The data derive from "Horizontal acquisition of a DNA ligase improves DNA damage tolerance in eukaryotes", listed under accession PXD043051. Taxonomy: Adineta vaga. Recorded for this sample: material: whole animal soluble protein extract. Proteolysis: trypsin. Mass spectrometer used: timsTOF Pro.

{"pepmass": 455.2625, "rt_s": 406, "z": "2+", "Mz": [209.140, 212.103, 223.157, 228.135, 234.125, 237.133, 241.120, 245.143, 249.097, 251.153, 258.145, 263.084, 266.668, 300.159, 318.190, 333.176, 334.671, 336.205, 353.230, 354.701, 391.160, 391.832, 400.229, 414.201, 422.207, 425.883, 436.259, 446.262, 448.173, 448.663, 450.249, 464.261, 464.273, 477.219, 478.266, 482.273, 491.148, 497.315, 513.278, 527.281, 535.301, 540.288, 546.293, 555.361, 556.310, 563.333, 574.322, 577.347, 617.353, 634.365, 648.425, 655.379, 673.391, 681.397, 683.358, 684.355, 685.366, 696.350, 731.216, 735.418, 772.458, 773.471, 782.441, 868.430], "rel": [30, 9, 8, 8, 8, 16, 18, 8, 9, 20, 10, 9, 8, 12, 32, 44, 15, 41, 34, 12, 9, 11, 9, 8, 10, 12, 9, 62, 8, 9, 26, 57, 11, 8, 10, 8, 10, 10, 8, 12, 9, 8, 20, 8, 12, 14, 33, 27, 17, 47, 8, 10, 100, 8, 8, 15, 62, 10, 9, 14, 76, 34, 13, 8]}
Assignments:
y(3) +GEK	333.176
y(4) +I	446.262
y(5) +Q	574.322
y(6) +V	673.391
y(7) +V	772.458
b(2) +HV	237.133
b(3) +V	336.205
b(4) +Q	464.261
b(5) +I	577.347
b(6) +G	634.365
y(2)-H2O	258.145
y(5)-H2O	556.310
y(6)-H2O	655.379
b(3)-H2O	318.190
a(2)	209.140
internal VQ	228.135
Best candidate: HVVQIGEK
Posterior probability: 99%
PTMs: none
Molecular formula: C40H68N12O12
Calculated monoisotopic mass: 908.5080 Da
Precursor mass error: +2.7 ppm
Matched intensity: 49%
Bonds covered: 6 of 7
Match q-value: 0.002
Neutral mass: 908.510 Da
Order not fixed by the main ion series: E7-K8